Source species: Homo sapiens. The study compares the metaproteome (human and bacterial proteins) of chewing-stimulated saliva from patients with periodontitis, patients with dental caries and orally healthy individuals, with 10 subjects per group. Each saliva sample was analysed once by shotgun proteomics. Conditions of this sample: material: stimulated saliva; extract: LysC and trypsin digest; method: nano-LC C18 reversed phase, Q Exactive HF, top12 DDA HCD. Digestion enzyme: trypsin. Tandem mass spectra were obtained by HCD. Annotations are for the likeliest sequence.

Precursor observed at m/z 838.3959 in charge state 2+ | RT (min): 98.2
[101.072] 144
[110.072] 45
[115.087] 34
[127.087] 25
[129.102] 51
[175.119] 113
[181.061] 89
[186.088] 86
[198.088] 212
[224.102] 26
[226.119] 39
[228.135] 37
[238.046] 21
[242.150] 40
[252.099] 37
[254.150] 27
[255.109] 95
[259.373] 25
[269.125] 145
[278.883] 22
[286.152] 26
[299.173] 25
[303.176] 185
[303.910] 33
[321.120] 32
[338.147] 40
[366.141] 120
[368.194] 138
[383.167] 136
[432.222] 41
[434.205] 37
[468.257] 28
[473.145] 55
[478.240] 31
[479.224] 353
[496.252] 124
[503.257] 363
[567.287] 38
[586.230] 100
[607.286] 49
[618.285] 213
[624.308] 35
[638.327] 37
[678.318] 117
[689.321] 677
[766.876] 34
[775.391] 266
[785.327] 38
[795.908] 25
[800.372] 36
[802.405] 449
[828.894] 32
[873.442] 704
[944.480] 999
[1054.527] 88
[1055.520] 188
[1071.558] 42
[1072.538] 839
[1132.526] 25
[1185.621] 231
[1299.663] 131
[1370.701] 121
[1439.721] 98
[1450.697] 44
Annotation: 175.119 y1 | 303.176 y2 | 432.222 y3 | 503.257 y4 | 618.285 y5 | 689.321 y6 | 802.405 y7 | 873.442 y8 | 944.480 y9 | 1072.538 y10 | 1185.621 y11 | 286.152 y2-17 | 1054.527 y10-18 | 1055.520 y10-17 | 473.145 b4-18 | 586.230 b5-18 | 785.327 b7-18 | 242.150 int(LQ) | 101.072 Imm-Q
Putative peptide: [Carbamyl]-Q[Deamidated]C[Carbamidomethyl]ASLQAAIADAEQR
Est. probability: 45%
Other contenders: [Carbamyl]-QC[Carbamidomethyl]ASLQAAIADAEQR picked at isotope +1 - 45%
The extra dalton could be deamidation or an isotope peak.
From protein: Keratin, type II cytoskeletal 6C (KRT6C, P48668)
Residues: 401-415
Observed mass: 1674.777 Da